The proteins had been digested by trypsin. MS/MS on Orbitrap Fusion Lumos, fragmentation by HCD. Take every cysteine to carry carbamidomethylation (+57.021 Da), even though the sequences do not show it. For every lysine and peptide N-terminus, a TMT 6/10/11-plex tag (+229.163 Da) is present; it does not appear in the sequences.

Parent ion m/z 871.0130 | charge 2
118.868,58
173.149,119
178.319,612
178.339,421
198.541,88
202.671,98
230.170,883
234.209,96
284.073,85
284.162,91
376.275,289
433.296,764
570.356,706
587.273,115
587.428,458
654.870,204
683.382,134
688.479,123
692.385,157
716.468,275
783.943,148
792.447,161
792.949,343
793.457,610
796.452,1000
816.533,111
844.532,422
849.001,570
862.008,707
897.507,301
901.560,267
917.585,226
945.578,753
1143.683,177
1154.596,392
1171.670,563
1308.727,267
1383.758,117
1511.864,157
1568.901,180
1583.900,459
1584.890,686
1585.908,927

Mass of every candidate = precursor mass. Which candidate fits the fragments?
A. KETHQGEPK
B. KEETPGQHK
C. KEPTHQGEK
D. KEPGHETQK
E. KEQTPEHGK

Select E (KEQTPEHGK).

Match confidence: 99%
Peak assignments: 376.28 = y1 +K | 433.30 = y2 +G | 570.36 = y3 +H | 796.45 = y5 +PE | 897.51 = y6 +T | 1154.60 = y8 +EQ | 587.43 = b1 +K | 716.47 = b2 +E | 844.53 = b3 +Q | 945.58 = b4 +T | 1171.67 = b6 +PE | 1308.73 = b7 +H | 654.87 = b7++ | 683.38 = b8++ +G | 688.48 = a2 | 816.53 = a3 | 917.59 = a4 | 1143.68 = a6 | 862.01 = prec-H2O++ | 230.17 = intact tag